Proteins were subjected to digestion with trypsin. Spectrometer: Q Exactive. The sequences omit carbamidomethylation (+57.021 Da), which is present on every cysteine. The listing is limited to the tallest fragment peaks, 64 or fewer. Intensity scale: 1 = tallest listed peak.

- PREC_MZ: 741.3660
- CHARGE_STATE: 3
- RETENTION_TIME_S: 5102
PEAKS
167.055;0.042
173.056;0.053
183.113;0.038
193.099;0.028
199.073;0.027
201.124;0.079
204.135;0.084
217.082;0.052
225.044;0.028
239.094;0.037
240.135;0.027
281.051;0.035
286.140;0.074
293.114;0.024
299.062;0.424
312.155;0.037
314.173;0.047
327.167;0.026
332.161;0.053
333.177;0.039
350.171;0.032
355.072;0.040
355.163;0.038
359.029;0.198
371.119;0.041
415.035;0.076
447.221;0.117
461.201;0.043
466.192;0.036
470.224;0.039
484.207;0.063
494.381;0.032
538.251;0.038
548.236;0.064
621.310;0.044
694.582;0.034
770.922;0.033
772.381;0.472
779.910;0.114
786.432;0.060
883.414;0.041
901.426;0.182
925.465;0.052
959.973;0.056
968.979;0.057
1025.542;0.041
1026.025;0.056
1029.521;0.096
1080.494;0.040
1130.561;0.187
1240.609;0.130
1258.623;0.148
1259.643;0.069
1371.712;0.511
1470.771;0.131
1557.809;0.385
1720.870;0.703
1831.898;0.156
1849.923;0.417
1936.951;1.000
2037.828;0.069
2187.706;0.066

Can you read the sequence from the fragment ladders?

The precursor has m/z 741.3660 and charge 3+, which gives a neutral mass of 2221.076 Da.

y ions, from the C-terminus, starting at water plus a proton (19.018):
y2 204.135: +185.117 = a gap that could be G + K
y3 333.177: +129.042 = E
y4 447.221: +114.044 = N
y 772.381: +325.160 = a gap, left open
y 901.426: +129.045 = E
y 1029.521: +128.095 = K
y 1130.561: +101.040 = T
y 1258.623: +128.062 = Q
y 1371.712: +113.089 = L/I
y 1470.771: +99.059 = V
y 1557.809: +87.038 = S
y 1720.870: +163.061 = Y
y 1849.923: +129.053 = E
y 1936.951: +87.028 = S
From the end of the y ladder to the whole peptide (MH+): 285.13 = a gap that could be E + R, or V + W

b ions in order from the N-terminus, measured from a proton (1.007):
b2 173.056: +172.049 = a gap that could be D + G
b3 286.140: +113.084 = L/I

These singly charged ions give only part of the sequence: {172.049}LSEYSVLQTKE{325.160}NE{185.117}. L stands for leucine or isoleucine, which have the same mass.

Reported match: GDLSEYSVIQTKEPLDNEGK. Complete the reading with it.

172.049 = GD (calculated 172.048)
325.160 = PLD (calculated 325.164)
185.117 = GK (calculated 185.116)
Peptide mass: 2221.075 Da (calculated).

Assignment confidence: 99%
Interpreted peaks: 173.056 (b2), 183.113 (LS-H2O internal), 199.073 (SE-H2O internal), 201.124 (LS internal), 204.135 (y2), 217.082 (SE internal), 286.140 (b3), 293.114 (EY internal), 332.161 (YSV-H2O internal), 333.177 (y3), 350.171 (YSV internal), 355.163 (b4-H2O), 447.221 (y4), 484.207 (b5-H2O), 621.310 (y11-NH3^2+), 772.381 (y7), 883.414 (y8-H2O), 901.426 (y8), 925.465 (y16^2+), 959.973 (y17-H2O^2+), 968.979 (y17^2+), 1029.521 (y9), 1130.561 (y10), 1240.609 (y11-H2O), 1258.623 (y11), 1371.712 (y12), 1470.771 (y13), 1557.809 (y14), 1720.870 (y15), 1831.898 (y16-H2O), 1849.923 (y16), 1936.951 (y17)